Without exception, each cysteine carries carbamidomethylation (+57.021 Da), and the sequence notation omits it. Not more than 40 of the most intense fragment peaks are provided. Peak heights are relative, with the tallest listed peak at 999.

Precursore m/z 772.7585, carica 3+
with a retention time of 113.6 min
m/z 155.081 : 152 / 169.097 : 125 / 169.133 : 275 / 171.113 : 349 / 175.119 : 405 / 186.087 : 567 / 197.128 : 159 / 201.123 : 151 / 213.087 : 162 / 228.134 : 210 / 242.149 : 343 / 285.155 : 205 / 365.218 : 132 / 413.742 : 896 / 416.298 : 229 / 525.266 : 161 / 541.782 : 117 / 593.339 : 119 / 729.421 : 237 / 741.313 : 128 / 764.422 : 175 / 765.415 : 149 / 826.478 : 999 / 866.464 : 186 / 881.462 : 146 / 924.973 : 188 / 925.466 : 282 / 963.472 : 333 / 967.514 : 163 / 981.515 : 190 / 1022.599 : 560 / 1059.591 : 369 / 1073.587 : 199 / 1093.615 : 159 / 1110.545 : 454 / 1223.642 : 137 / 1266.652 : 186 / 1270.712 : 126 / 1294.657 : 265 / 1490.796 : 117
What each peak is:
ion	m/z
y1 +R	175.119
y3 +LK	416.298
y6 +PTD	729.421
y6++	365.218
y7++ +P	413.742
y9 +PV	1022.599
y10 +A	1093.615
y16++	881.462
y17++ +S	924.973
y18++ +L	981.515
y20++ +AL	1073.587
b2 +VA	171.113
b3 +A	242.149
b9	826.478
b10 +D[+21.9819]	963.472
b11 +F	1110.545
b12 +I	1223.642
b13 +A	1294.657
b15 +PV	1490.796
int. AP	169.097
int. PV-CO	169.133
int. PV	197.128
int. LS	201.123
Peptide: VAALLSGDVDFIAPVPPTDLKR plus a sodium ion in place of a proton (+21.982 Da), site not determined
Confidence: good, 90%
Close rivals: n/a
Organism: Ruegeria pomeroyi
Observed mass: 2315.254 Da

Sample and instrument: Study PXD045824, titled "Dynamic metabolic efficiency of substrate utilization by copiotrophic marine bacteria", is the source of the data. The study covers Alteromonas macleodii and Ruegeria pomeroyi DSS-3. Conditions of this sample: strain: DSS-3; material: cells; medium: acetate. Proteins were cut into peptides with trypsin. Analysis was carried out on Orbitrap Fusion.